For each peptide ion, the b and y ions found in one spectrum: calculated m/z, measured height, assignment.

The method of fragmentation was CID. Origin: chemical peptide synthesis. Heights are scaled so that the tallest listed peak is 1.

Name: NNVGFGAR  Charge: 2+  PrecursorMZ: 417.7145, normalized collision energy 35
175.119 : 0.02 y1
229.093 : 0.34 b2
246.156 : 0.01 y2
254.137 : 0.01 y5 2+
303.178 : 0.14 y3
328.162 : 0.58 b3
360.693 : 0.03 y7 2+
385.183 : 0.05 b4
450.246 : 0.09 y4
507.267 : 1.00 y5
532.251 : 0.05 b5
589.273 : 0.01 b6
606.336 : 0.41 y6
660.310 : 0.01 b7
720.379 : 0.01 y7

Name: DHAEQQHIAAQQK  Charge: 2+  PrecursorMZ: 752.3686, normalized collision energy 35
253.093 : 0.14 b2
275.171 : 0.04 y2
324.130 : 0.07 b3
403.230 : 0.03 y3
423.678 : 0.01 b7 2+
453.173 : 0.10 b4
474.267 : 0.20 y4
515.739 : 0.01 b9 2+
526.286 : 0.02 y9 2+
545.304 : 0.36 y5
551.257 : 0.03 b10 2+
581.231 : 0.09 b5
615.286 : 0.19 b11 2+
626.326 : 0.27 y11 2+
658.388 : 0.15 y6
679.316 : 0.28 b12 2+
694.855 : 1.00 y12 2+
709.290 : 0.25 b6
795.447 : 0.29 y7
846.349 : 0.19 b7
923.506 : 0.10 y8
959.433 : 0.24 b8
1030.470 : 0.23 b9
1051.564 : 0.09 y9
1101.507 : 0.18 b10
1180.607 : 0.18 y10
1229.566 : 0.15 b11
1251.644 : 0.11 y11
1357.624 : 0.02 b12

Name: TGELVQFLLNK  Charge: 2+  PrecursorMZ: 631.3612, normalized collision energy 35
261.156 : 0.20 y2
288.119 : 0.16 b3
317.700 : 0.01 y5 2+
374.240 : 0.38 y3
381.729 : 0.01 y6 2+
401.203 : 0.25 b4
431.263 : 0.01 y7 2+
487.324 : 0.27 y4
500.271 : 0.43 b5
552.327 : 0.09 y9 2+
580.837 : 0.03 y10 2+
628.330 : 0.01 b6
634.392 : 0.01 y5
762.451 : 1.00 y6
775.398 : 0.17 b7
861.519 : 0.64 y7
888.483 : 0.37 b8
974.603 : 0.31 y8
1001.567 : 0.33 b9
1103.646 : 0.05 y9
1115.609 : 0.11 b10
1160.667 : 0.01 y10

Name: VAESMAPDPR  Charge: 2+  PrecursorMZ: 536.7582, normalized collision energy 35
171.113 : 0.04 b2
175.119 : 0.05 y1
272.172 : 1.00 y2
278.148 : 0.01 y5 2+
300.155 : 0.07 b3
343.668 : 0.01 y6 2+
387.184 : 0.09 y7 2+
387.187 : 0.09 b4
387.199 : 0.09 y3
451.705 : 0.13 y8 2+
484.251 : 0.71 y4
487.224 : 0.03 y9 2+
518.228 : 0.58 b5
555.289 : 0.60 y5
589.265 : 0.57 b6
686.318 : 0.14 b7
686.329 : 0.14 y6
773.361 : 0.17 y7
801.345 : 0.82 b8
898.398 : 0.01 b9
902.404 : 0.13 y8
973.441 : 0.02 y9

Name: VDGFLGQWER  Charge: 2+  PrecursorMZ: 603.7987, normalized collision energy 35
175.119 : 0.02 y1
215.103 : 0.04 b2
272.124 : 0.04 b3
304.162 : 0.05 y2
338.164 : 0.01 y5 2+
394.706 : 0.02 y6 2+
419.193 : 0.06 b4
468.240 : 0.01 y7 2+
490.241 : 0.16 y3
496.751 : 0.12 y8 2+
532.277 : 0.16 b5
554.265 : 0.06 y9 2+
589.298 : 0.06 b6
618.299 : 0.09 y4
675.321 : 1.00 y5
717.357 : 0.05 b7
788.405 : 0.52 y6
903.436 : 0.03 b8
935.473 : 0.04 y7
992.495 : 0.17 y8
1032.479 : 0.05 b9
1107.522 : 0.03 y9

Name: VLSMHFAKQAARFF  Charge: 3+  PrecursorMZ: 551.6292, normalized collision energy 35
166.086 : 0.06 y1
213.160 : 0.05 b2
235.132 : 0.01 y3 2+
300.192 : 0.02 b3
306.169 : 0.02 y5 2+
313.155 : 0.02 y2
358.183 : 0.03 b6 2+
370.198 : 0.03 y6 2+
431.232 : 0.05 b4
434.245 : 0.03 y7 2+
457.749 : 0.04 b8 2+
469.256 : 0.22 y3
469.764 : 0.30 y8 2+
521.779 : 0.14 b9 2+
540.293 : 0.20 y4
543.298 : 0.52 y9 2+
557.297 : 0.02 b10 2+
568.291 : 0.01 b5
592.816 : 0.01 b11 2+
611.330 : 0.18 y5
611.828 : 0.18 y10 2+
670.866 : 0.03 b12 2+
677.348 : 0.07 y11 2+
715.360 : 0.03 b6
720.864 : 1.00 y12 2+
739.389 : 0.10 y6
744.401 : 0.20 b13 2+
777.406 : 0.14 y13 2+
786.397 : 0.03 b7
867.484 : 0.01 y7
914.492 : 0.04 b8
938.521 : 0.09 y8
1042.550 : 0.01 b9
1085.589 : 0.01 y9
1222.648 : 0.01 y10

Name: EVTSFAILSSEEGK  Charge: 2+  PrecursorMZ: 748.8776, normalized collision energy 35
229.118 : 0.01 b2
330.166 : 0.02 b3
333.177 : 0.04 y3
375.187 : 0.01 y7 2+
417.198 : 0.03 b4
462.219 : 0.06 y4
467.248 : 0.01 y9 2+
540.782 : 0.01 y10 2+
549.251 : 0.21 y5
564.266 : 0.11 b5
584.298 : 0.02 y11 2+
635.304 : 0.51 b6
636.284 : 0.57 y6
684.356 : 0.01 y13 2+
748.388 : 0.01 b7
749.368 : 0.01 y7
861.472 : 0.14 b8
862.452 : 0.62 y8
933.489 : 1.00 y9
948.504 : 0.07 b9
1035.536 : 0.02 b10
1080.557 : 0.29 y10
1164.578 : 0.02 b11
1167.589 : 0.15 y11
1268.637 : 0.18 y12
1293.621 : 0.04 b12
1350.642 : 0.01 b13
1367.705 : 0.01 y13

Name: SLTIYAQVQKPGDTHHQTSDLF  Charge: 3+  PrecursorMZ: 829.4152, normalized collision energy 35
279.170 : 0.04 y2
302.171 : 0.05 b3
394.197 : 0.02 y3
415.255 : 0.06 b4
424.201 : 0.03 y7 2+
481.229 : 0.03 y4
492.730 : 0.01 y8 2+
543.254 : 0.07 y9 2+
578.318 : 0.07 b5
582.277 : 0.08 y5
600.768 : 0.07 y10 2+
615.348 : 0.08 b11 2+
629.278 : 0.05 y11 2+
649.356 : 0.10 b6
677.805 : 0.17 y12 2+
701.372 : 0.12 b13 2+
710.336 : 0.12 y6
741.852 : 0.24 y13 2+
751.896 : 0.12 b14 2+
777.414 : 0.31 b7
805.882 : 0.14 y14 2+
820.426 : 1.00 b15 2+
847.394 : 0.03 y7
855.416 : 0.15 y15 2+
876.483 : 0.08 b8
888.955 : 0.08 b16 2+
919.445 : 0.11 y16 2+
952.984 : 0.04 b17 2+
954.964 : 0.44 y17 2+
1003.508 : 0.09 b18 2+
1004.541 : 0.11 b9
1047.024 : 0.05 b19 2+
1085.501 : 0.09 y9
1132.636 : 0.04 b10
1161.080 : 0.23 b21 2+
1200.103 : 0.03 y21 2+
1200.528 : 0.03 y10
1229.689 : 0.02 b11
1257.549 : 0.02 y11
1286.710 : 0.02 b12
1354.602 : 0.09 y12
1401.737 : 0.04 b13
1482.697 : 0.01 y13
1502.785 : 0.04 b14

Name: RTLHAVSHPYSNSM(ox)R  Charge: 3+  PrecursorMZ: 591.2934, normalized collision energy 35
175.119 : 0.01 y1
186.124 : 0.01 b3 2+
205.097 : 0.01 y3 2+
254.653 : 0.05 b4 2+
258.156 : 0.01 b2
262.118 : 0.01 y4 2+
290.172 : 0.08 b5 2+
305.634 : 0.01 y5 2+
322.154 : 0.01 y2
339.706 : 0.04 b6 2+
371.240 : 0.03 b3
383.222 : 0.04 b7 2+
387.166 : 0.01 y6 2+
409.186 : 0.02 y3
435.692 : 0.63 y7 2+
451.751 : 0.37 b8 2+
500.278 : 0.07 b9 2+
504.222 : 0.09 y8 2+
508.299 : 0.08 b4
523.229 : 0.05 y4
547.738 : 0.13 y9 2+
579.336 : 0.42 b5
581.809 : 0.23 b10 2+
597.272 : 0.01 y10 2+
610.261 : 0.24 y5
625.325 : 0.02 b11 2+
632.791 : 0.04 y11 2+
678.405 : 0.44 b6
682.347 : 0.04 b12 2+
701.320 : 0.04 y12 2+
757.862 : 0.03 y13 2+
765.437 : 0.28 b7
773.325 : 0.18 y6
808.386 : 0.10 y14 2+
870.377 : 1.00 y7
902.495 : 0.58 b8
1007.436 : 0.02 y8
1094.468 : 0.04 y9
1193.537 : 0.01 y10
1264.574 : 0.01 y11